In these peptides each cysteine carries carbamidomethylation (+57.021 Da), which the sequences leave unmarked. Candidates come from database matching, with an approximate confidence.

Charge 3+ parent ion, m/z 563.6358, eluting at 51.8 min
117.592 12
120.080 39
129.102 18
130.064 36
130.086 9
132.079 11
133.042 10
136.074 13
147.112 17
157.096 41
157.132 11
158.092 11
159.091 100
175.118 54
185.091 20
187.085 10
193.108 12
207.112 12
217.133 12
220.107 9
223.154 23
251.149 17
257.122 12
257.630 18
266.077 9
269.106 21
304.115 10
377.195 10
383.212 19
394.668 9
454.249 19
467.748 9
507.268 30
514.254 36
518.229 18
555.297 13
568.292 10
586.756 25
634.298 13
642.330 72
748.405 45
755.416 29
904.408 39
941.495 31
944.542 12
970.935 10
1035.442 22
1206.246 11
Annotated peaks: y1 +R 175.12; y3 +AH 383.21; y4 +A 454.25; y5 +T 555.30; y6 +S 642.33; y7 +I 755.42; y8 +W 941.50; b2 +HI 251.15; b5 +AQG 507.27; b7 +LQ 748.41; b8++ +W 467.75; y1-NH3 158.09; a2 223.15; AQG internal 257.12; Imm-W 159.09
Best hit: HIAQGLQWISTAAHR
How sure: 0.99
Theoretical neutral mass: 1687.8907 Da
Explained intensity: 46%
Bonds covered: 9 of 14
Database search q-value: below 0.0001
Source protein: Methyltransferase type 11 domain-containing protein (NITMOv2_2450, A0A0K2GD39)
Residues: 10-24
Residues the ladder does not order: H1-I2, A3-G5, L6-Q7, A13-H14
Probably mixed in: SPSFVHMGAFDHMAR, charge 3, m/z 563.92; its peaks: b2 185.09; y3 377.20; y4 514.25; y8 904.41; y9 1035.44

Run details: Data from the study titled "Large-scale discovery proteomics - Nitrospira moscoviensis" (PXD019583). The sample material stems from Nitrospira moscoviensis. Recorded for this sample: run type: fraction series; strain: M-1; genome: NZ_CP011801.1; material: cells; medium: NOB mineral salts medium with nitrite; setting: membrane bioreactor, steady state; extract: soluble protein fraction, high pH reversed-phase fractionated; fraction: high pH fraction 8. The digestion used trypsin. Measured on Q Exactive.